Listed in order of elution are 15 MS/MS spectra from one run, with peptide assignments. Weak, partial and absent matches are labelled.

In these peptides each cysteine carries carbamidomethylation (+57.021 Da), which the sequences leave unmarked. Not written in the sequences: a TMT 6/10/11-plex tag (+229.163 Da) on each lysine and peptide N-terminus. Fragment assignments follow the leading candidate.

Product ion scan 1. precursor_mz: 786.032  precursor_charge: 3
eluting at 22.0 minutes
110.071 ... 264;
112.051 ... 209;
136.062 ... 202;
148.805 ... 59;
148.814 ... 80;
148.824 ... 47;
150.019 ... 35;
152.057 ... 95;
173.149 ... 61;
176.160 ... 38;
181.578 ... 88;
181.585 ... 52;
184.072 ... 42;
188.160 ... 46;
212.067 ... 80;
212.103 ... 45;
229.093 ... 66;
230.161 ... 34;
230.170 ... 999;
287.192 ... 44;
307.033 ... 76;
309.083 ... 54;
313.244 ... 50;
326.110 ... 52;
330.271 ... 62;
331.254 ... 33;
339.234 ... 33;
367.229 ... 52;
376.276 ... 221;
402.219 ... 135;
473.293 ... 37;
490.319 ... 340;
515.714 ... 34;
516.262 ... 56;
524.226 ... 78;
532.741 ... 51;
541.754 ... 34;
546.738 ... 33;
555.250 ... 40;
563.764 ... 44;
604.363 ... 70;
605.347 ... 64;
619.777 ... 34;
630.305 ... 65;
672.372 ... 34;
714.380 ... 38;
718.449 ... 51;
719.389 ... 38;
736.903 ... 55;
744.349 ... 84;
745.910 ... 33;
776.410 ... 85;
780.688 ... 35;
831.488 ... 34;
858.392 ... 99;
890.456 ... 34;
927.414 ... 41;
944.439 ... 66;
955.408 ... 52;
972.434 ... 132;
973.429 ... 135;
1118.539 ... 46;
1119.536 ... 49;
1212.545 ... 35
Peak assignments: none made
Best hit: unassigned
Some peaks fit a peptide that may have been co-isolated: GDNNNNNHQNNNGNDNK (3+, m/z 785.70): y1 376.276, b2 402.219, y2 490.319, b3 516.262, y3 605.347, b4 630.305, y4 719.389, b5 744.349, y5 776.410, b6 858.392, y6 890.456, b7 972.434, y8 1118.539

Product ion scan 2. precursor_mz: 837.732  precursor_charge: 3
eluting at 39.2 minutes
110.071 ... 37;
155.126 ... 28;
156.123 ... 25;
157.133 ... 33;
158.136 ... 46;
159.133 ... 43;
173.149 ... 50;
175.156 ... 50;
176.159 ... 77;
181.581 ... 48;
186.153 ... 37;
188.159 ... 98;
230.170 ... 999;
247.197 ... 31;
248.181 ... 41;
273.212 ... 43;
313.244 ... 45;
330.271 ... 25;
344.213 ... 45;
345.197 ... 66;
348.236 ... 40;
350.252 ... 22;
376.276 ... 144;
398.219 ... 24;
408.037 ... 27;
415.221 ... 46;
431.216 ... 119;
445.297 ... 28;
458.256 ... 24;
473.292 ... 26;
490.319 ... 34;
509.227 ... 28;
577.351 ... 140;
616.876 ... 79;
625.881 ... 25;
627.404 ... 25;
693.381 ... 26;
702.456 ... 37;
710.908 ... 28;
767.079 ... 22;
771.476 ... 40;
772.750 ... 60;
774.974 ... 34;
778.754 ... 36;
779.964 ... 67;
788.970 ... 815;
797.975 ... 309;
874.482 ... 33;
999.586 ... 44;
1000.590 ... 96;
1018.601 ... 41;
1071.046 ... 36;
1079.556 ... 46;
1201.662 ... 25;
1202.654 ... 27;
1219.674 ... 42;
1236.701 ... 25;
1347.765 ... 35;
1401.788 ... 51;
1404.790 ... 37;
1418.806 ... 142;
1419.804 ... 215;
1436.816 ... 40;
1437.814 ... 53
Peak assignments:
376.276 → y1
344.213 → b1
458.256 → b2
445.297 → y2-H3PO4
230.170 → whole tag
Best hit: NNNNSNNSENKS[Phospho]LS[Phospho]K (10%) or NNNNS[Phospho]NNSENKSLS[Phospho]K (10%) or NNNNSNNS[Phospho]ENKSLS[Phospho]K (5%)
Too few site-determining ions to place the modification firmly.

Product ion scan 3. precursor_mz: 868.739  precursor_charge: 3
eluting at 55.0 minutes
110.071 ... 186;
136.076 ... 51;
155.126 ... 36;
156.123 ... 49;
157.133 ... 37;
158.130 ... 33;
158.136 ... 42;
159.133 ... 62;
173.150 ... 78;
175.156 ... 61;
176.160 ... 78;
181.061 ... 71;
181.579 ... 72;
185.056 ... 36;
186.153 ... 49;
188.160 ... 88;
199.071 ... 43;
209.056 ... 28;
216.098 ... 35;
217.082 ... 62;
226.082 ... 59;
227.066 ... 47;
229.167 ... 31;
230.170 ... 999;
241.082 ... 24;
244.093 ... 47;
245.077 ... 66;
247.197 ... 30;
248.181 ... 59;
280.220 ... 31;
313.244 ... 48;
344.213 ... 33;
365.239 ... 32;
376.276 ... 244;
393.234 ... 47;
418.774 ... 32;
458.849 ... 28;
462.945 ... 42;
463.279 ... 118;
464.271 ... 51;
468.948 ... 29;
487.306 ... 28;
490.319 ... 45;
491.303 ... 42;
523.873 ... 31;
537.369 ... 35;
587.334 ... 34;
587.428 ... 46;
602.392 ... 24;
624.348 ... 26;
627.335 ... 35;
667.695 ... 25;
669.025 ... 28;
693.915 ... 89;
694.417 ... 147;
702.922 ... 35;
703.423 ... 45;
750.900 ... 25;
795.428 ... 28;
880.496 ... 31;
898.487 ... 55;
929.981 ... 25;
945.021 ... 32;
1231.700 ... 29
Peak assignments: none made
Best hit: unidentified

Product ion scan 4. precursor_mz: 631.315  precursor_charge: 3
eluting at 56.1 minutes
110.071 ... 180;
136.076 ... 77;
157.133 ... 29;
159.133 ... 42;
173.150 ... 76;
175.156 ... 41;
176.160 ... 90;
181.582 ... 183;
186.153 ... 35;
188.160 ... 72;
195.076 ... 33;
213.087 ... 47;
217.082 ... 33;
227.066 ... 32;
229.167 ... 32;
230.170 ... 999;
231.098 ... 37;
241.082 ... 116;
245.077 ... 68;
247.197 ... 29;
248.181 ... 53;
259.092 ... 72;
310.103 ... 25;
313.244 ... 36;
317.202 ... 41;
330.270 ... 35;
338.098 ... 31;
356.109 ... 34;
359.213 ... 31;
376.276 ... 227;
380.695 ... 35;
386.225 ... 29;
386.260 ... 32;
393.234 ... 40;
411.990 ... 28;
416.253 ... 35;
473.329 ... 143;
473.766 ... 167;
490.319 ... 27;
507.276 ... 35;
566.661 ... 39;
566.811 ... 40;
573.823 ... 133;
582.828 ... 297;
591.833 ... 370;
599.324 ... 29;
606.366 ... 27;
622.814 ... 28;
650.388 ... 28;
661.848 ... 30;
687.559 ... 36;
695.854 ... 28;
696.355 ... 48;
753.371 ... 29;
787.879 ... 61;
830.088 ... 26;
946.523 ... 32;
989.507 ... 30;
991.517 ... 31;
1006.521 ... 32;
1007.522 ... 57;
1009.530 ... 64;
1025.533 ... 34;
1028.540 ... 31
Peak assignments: none made
Best hit: no peptide assigned

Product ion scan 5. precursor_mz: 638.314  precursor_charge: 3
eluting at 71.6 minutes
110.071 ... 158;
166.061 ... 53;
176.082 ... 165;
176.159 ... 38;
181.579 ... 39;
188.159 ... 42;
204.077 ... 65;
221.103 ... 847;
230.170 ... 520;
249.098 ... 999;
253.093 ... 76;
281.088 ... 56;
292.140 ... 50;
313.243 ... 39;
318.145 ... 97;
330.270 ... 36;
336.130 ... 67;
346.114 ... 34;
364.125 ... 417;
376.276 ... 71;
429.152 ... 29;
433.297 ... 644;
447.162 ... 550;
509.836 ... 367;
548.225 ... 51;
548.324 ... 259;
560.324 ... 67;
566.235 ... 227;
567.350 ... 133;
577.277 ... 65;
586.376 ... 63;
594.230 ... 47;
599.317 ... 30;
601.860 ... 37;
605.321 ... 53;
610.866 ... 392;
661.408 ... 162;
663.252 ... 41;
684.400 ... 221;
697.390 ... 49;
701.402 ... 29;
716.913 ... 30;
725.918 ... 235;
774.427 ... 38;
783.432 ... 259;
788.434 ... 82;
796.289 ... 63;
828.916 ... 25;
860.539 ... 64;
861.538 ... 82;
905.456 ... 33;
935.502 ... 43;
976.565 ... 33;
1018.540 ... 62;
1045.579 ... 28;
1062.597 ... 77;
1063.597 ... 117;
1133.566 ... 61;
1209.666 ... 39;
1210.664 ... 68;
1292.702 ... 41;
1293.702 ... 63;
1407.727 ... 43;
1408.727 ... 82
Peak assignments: none made
Best hit: unknown

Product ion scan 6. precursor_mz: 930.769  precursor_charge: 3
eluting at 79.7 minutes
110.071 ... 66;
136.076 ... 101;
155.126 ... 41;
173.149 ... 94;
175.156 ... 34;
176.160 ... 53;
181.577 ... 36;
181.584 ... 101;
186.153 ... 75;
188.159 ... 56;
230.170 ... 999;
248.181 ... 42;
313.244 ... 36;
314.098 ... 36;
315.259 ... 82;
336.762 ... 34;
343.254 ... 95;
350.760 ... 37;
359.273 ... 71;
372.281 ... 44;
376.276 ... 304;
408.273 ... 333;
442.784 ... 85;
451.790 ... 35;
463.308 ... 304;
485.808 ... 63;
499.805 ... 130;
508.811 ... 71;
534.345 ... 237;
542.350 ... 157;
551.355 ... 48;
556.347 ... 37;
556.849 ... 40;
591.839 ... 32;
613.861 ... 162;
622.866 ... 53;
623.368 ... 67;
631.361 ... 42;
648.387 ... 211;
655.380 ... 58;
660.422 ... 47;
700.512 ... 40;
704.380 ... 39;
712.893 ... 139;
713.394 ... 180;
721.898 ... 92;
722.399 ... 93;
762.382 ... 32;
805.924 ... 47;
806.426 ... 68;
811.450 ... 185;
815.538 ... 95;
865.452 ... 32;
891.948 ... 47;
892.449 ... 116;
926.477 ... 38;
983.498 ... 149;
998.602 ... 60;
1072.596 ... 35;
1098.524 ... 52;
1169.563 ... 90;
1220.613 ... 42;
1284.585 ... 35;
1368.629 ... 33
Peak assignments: none made
Best hit: not identified

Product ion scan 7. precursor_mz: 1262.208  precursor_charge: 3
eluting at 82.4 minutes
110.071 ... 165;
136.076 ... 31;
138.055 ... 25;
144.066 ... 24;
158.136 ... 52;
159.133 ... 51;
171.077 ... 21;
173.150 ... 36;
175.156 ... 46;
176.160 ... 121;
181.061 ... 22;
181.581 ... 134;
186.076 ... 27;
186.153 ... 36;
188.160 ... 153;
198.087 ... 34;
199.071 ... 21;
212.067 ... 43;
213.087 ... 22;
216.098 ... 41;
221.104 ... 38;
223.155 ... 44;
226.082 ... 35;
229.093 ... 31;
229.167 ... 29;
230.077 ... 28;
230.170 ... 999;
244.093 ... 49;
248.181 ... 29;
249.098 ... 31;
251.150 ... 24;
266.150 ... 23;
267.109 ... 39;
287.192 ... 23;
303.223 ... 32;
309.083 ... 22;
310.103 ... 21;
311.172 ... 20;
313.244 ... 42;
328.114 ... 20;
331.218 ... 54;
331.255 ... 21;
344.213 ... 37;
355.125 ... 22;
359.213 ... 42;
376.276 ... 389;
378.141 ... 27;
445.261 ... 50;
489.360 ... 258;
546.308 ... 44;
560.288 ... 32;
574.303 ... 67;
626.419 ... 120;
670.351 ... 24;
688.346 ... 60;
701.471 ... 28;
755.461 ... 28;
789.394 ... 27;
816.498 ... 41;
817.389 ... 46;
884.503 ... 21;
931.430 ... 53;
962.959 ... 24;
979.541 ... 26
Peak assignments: none made
Best hit: no reliable match

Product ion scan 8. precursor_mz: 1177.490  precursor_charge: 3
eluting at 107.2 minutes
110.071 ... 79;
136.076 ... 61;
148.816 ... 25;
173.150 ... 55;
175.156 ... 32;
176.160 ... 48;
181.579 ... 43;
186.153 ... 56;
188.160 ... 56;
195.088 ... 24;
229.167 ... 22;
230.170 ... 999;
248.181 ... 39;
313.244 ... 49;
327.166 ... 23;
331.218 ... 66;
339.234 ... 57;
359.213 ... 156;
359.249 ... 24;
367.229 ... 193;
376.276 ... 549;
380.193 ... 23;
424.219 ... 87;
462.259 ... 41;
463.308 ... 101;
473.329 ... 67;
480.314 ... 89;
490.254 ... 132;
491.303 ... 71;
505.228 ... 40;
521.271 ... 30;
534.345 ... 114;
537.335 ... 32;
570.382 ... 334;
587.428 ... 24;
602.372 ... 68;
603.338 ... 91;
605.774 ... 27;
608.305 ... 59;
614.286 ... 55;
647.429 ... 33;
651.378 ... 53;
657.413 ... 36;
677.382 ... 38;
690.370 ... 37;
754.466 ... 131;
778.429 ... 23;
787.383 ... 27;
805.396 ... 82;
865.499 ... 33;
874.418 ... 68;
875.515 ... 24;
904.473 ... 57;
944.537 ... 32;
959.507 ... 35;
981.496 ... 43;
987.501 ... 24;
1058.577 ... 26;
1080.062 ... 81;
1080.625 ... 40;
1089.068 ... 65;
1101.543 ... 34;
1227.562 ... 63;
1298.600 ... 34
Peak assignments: none made
Best hit: unknown

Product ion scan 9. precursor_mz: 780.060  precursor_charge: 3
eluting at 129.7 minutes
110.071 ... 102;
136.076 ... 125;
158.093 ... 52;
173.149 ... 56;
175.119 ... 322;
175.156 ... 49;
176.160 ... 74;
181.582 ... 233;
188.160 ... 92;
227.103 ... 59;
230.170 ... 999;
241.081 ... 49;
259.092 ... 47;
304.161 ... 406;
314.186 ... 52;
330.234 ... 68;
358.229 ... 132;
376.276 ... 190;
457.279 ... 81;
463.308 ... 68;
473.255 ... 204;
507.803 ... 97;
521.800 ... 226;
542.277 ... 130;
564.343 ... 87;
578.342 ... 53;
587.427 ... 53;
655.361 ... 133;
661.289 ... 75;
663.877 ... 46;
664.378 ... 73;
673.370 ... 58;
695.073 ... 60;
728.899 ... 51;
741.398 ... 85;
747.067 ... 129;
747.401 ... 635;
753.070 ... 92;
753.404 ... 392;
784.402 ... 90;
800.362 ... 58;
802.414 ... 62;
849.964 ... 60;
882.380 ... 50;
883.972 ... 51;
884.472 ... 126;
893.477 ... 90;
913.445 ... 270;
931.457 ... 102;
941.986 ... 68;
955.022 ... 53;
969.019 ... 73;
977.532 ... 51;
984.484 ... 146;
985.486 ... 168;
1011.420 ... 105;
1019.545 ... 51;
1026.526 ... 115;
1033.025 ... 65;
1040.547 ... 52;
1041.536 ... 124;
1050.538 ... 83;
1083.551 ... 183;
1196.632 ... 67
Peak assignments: none made
Best hit: no confident match

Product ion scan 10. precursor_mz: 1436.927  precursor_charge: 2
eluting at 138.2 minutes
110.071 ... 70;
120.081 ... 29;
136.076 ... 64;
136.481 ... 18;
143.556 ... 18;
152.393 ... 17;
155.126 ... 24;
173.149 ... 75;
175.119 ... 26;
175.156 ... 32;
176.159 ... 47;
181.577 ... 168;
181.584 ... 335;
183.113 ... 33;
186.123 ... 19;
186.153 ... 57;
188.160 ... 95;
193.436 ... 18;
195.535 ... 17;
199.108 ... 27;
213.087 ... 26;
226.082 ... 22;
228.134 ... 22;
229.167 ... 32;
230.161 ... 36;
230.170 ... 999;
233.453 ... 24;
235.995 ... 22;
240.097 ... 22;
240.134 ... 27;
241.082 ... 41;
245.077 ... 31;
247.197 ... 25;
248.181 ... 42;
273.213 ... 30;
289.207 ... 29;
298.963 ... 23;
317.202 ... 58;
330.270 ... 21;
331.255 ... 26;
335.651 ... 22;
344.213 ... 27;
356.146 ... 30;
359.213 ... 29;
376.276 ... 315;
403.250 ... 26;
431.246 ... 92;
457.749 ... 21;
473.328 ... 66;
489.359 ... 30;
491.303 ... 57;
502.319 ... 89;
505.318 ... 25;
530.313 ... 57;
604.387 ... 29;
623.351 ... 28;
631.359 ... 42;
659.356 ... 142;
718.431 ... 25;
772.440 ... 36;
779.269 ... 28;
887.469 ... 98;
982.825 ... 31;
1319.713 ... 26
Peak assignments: none made
Best hit: no peptide assigned

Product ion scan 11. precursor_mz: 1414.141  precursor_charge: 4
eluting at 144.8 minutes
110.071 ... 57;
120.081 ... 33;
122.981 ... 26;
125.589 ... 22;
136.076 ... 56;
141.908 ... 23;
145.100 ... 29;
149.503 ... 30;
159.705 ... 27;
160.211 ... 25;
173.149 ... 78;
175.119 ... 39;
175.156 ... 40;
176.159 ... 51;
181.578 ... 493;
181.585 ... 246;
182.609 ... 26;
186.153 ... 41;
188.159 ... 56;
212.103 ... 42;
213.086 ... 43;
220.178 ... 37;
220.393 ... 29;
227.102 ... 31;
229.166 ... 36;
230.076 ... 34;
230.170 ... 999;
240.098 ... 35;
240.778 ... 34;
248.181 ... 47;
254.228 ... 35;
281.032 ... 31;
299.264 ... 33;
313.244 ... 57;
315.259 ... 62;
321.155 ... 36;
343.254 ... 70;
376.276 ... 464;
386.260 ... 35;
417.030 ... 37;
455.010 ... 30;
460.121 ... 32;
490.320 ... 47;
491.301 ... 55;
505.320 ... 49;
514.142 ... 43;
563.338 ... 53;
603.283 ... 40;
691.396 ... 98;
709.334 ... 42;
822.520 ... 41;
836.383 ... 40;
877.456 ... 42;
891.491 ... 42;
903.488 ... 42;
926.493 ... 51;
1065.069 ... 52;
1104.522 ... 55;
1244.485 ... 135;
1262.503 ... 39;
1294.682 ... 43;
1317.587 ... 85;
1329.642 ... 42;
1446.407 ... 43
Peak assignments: none made
Best hit: no peptide assigned

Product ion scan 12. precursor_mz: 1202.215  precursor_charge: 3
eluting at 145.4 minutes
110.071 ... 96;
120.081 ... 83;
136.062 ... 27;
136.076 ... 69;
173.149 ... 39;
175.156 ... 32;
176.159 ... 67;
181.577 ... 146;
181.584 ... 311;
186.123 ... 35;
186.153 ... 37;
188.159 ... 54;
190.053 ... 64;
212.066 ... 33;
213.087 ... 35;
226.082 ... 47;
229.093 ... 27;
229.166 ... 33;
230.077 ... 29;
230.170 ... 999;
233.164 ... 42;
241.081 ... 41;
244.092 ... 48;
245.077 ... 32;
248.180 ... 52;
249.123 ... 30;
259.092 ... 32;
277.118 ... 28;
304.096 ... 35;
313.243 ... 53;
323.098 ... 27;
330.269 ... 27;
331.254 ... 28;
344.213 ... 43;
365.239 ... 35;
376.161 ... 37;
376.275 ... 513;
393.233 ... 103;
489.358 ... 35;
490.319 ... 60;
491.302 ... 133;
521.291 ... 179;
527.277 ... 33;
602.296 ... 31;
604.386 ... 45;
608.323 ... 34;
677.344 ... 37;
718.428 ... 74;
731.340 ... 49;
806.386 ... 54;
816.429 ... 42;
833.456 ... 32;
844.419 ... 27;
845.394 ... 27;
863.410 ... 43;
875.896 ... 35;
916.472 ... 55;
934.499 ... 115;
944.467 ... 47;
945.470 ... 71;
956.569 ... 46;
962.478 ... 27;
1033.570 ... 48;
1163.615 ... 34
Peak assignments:
376.275 → y1
491.302 → y2
604.386 → y3
718.428 → y4
833.456 → y5
934.499 → y6
1033.570 → y7
393.233 → b1
521.291 → b2
608.323 → b3
816.429 → y5-NH3
677.344 → b4-H3PO4
806.386 → b5-H3PO4
863.410 → b6-H3PO4
962.478 → b7-H3PO4
365.239 → a1
376.161 → int NNF
120.081 → imm F
136.076 → imm Y
230.170 → whole tag
Best hit: YQSS[Phospho]EGVM[Oxidation]NENNENNFLFEVTDNLDK (95%)
Theoretical neutral mass: 3603.6118 Da
Backbone bonds with an ion: 10 of 25
Protein: Erythrocyte binding antigen-175 (PF3D7_0731500, Q8IBE8)
Position in protein: 1446-1471
Organism: Plasmodium falciparum
Order taken from the database: S4-E19

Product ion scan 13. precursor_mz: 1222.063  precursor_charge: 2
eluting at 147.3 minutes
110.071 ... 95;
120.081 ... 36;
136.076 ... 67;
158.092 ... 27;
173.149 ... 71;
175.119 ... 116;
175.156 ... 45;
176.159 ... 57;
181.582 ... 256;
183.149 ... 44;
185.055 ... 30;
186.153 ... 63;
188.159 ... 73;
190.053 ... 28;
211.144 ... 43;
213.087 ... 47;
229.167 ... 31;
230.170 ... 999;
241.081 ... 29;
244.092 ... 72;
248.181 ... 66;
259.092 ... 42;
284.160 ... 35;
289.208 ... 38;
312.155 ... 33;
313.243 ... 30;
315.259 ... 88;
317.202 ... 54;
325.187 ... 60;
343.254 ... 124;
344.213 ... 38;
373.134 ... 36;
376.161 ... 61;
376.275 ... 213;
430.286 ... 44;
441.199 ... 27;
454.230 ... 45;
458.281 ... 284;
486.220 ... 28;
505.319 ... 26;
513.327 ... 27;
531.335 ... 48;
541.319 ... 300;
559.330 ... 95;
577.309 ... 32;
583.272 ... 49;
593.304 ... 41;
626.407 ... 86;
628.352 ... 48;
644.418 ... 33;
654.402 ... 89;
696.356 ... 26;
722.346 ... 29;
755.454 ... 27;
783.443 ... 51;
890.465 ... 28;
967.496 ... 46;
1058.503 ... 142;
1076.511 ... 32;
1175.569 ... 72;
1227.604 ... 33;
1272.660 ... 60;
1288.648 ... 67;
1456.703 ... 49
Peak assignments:
376.275 → y1
505.319 → y2
458.281 → b2
654.402 → b4
317.202 → a1
430.286 → a2
626.407 → a4
136.076 → imm Y
230.170 → whole tag
Best hit: DIPVNPM[Oxidation]CIY[Phospho]RS[Phospho]SEK (25%) or DIPVNPM[Oxidation]CIY[Phospho]RSS[Phospho]EK (15%) or DIPVNPM[Oxidation]CIYRS[Phospho]S[Phospho]EK (15%)
Too few site-determining ions to place the modification firmly.

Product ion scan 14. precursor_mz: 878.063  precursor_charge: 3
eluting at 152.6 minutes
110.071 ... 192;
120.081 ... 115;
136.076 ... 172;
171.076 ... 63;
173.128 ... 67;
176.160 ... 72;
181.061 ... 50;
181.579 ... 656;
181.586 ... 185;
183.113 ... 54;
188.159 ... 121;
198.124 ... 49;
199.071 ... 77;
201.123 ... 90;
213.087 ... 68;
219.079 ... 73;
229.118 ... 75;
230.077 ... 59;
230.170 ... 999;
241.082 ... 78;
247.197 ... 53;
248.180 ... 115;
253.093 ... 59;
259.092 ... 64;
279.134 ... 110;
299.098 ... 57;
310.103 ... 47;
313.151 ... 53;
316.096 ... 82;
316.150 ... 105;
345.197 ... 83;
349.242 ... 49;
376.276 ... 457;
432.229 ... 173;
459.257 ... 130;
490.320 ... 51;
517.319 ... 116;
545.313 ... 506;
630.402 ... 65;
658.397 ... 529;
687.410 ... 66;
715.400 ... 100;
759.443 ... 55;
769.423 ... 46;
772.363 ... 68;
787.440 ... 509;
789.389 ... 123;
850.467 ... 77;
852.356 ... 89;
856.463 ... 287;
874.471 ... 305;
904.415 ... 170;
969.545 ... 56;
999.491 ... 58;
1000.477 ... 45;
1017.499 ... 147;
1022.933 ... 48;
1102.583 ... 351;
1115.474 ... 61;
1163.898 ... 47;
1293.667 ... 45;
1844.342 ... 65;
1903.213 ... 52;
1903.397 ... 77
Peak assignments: none made
Best hit: no reliable match

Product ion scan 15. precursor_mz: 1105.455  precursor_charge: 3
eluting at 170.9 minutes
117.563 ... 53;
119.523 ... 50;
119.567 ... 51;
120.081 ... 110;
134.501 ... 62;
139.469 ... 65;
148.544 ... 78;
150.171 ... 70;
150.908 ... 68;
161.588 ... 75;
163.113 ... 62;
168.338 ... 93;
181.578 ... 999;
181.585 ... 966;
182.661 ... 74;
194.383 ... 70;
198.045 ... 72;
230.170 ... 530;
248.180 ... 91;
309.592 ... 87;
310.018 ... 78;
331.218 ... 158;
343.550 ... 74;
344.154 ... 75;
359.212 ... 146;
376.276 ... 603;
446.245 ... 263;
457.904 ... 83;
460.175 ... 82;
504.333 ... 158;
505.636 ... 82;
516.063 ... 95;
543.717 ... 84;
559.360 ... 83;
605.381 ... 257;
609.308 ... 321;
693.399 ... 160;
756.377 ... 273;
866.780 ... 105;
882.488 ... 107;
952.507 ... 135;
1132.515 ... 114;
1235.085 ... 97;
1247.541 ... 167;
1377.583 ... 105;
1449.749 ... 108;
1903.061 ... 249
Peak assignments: none made
Best hit: unknown

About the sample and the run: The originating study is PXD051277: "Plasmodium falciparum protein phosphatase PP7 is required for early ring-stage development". The sample derives from Plasmodium falciparum 3D7. The study examines the role of the calcium-dependent phosphatase PP7 in asexual blood-stage Plasmodium falciparum using a rapamycin-inducible DiCre gene disruption line. Schizonts from vehicle (DMSO) and rapamycin-treated PP7-HA:loxP parasites (five replicates each) were pooled into one TMT10plex set for phosphoproteomics, so each run mixes both conditions. The sample: strain: 3D7 DiCre PP7-HA:loxP; material: schizonts (saponin-lysed parasite pellet); medium: RPMI 1640 with Albumax II in human erythrocytes; extract: SMOAC phosphopeptide enrichment, basic reversed-phase fractionation; tmt channels: vehicle (DMSO) vs rapamycin-induced PP7 disruption, 5 each; fraction: fraction 4. For digestion, trypsin was used. Tandem mass spectra were obtained on Orbitrap Eclipse by means of HCD fragmentation.